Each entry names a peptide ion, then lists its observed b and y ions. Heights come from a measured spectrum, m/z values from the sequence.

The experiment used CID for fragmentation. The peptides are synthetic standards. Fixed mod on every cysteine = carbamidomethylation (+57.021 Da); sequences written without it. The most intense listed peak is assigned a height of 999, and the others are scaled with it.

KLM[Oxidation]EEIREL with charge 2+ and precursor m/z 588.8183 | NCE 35
242.19	133	b2
261.14	148	y2
324.16	11	b5(2+)
330.19	49	y5(2+)
389.22	93	b3
417.25	320	y3
458.75	459	b7(2+)
468.23	140	y7(2+)
518.26	165	b4
523.27	409	b8(2+)
524.77	140	y8(2+)
530.33	999	y4
647.31	309	b5
659.37	409	y5
760.39	142	b6
788.41	603	y6
916.49	57	b7
935.45	880	y7
1048.53	638	y8

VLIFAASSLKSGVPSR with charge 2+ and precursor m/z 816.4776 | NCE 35
262.15	34	y2
326.24	94	b3
359.20	457	y3
422.26	15	y8(2+)
458.27	86	y4
465.77	14	y9(2+)
473.31	85	b4
509.29	62	y10(2+)
515.29	325	y5
544.35	269	b5
544.81	269	y11(2+)
559.33	34	b11(2+)
580.33	173	y12(2+)
602.33	999	y6
615.39	231	b6
637.38	103	b13(2+)
653.86	540	y13(2+)
702.42	222	b7
710.40	718	y14(2+)
729.42	194	b15(2+)
730.42	735	y7
766.94	302	y15(2+)
789.45	352	b8
843.50	461	y8
902.53	187	b9
930.54	522	y9
1017.57	752	y10
1030.63	128	b10
1088.61	641	y11
1117.66	177	b11
1159.64	411	y12
1174.68	97	b12
1273.75	415	b13
1306.71	241	y13
1370.80	80	b14
1419.80	48	y14
1457.84	59	b15

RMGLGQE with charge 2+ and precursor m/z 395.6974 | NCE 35
148.06	360	y1
229.63	4	b4(2+)
258.14	57	b5(2+)
276.12	47	y2
288.15	134	b2
322.17	193	b6(2+)
333.14	184	y3
345.17	52	b3
446.22	21	y4
458.25	765	b4
503.25	65	y5
515.28	219	b5
634.29	2	y6
643.33	999	b6

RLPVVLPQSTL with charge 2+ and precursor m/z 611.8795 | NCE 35
233.15	23	y2
270.19	31	b2
283.19	1	b5(2+)
320.18	18	y3
367.25	2	b3
388.26	3	b7(2+)
448.24	6	y4
452.29	37	b8(2+)
466.31	110	b4
495.81	37	b9(2+)
545.29	850	y5
546.33	343	b10(2+)
565.38	348	b5
658.38	279	y6
678.47	999	b6
757.45	68	y7
775.52	9	b7
856.51	1	y8
903.58	93	b8
953.57	46	y9
990.61	54	b9
1066.65	1	y10
1091.66	8	b10